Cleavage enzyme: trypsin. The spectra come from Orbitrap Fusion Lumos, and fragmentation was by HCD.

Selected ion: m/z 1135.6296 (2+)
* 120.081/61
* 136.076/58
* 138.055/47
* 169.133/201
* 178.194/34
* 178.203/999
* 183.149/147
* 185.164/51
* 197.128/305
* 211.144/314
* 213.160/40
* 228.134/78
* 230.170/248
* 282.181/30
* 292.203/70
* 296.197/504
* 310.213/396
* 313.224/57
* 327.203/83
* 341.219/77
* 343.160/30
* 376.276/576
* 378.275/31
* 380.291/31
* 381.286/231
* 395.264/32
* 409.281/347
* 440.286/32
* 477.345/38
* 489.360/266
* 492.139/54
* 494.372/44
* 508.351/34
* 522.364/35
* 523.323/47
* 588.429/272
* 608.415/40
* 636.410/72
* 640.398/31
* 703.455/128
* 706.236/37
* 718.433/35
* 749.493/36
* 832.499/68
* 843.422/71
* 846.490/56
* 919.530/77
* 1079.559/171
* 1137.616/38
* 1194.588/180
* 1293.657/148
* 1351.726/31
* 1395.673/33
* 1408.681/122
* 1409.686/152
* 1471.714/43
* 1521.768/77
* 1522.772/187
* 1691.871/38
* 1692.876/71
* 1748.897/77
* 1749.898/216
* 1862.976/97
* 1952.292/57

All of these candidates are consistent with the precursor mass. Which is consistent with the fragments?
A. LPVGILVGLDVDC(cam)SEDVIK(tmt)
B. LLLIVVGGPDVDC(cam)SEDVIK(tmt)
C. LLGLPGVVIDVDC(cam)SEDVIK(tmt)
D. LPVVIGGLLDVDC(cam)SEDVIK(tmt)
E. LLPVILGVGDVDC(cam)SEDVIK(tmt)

LPVVIGGLLDVDC(cam)SEDVIK(tmt), candidate D.

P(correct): 0.99
Fragment assignments: {"int(PV-CO)": 169.133, "a2": 183.149, "int(VI-CO)": 185.164, "int(PV)": 197.128, "b2": 211.144, "int(VI)": 213.160, "int(IGG)": 228.134, "whole tag": 230.170, "b3-H2O": 292.203, "int(PVV)": 296.197, "b3": 310.213, "int(VIGG)": 327.203, "int(IGGL)": 341.219, "y1": 376.276, "a4": 381.286, "b4": 409.281, "y2": 489.360, "int(DC(cam)SE)": 492.139, "a5": 494.372, "b5": 522.364, "int(PVVIGG)": 523.323, "y3": 588.429, "a7": 608.415, "b7": 636.410, "y4": 703.455, "b8": 749.493, "y5": 832.499, "y6": 919.530, "y7": 1079.559, "y8": 1194.588, "y9": 1293.657, "b13": 1351.726, "y10": 1408.681, "y10 isotope": 1409.686, "y11": 1521.768, "y13": 1691.871, "y13 isotope": 1692.876, "y14": 1748.897}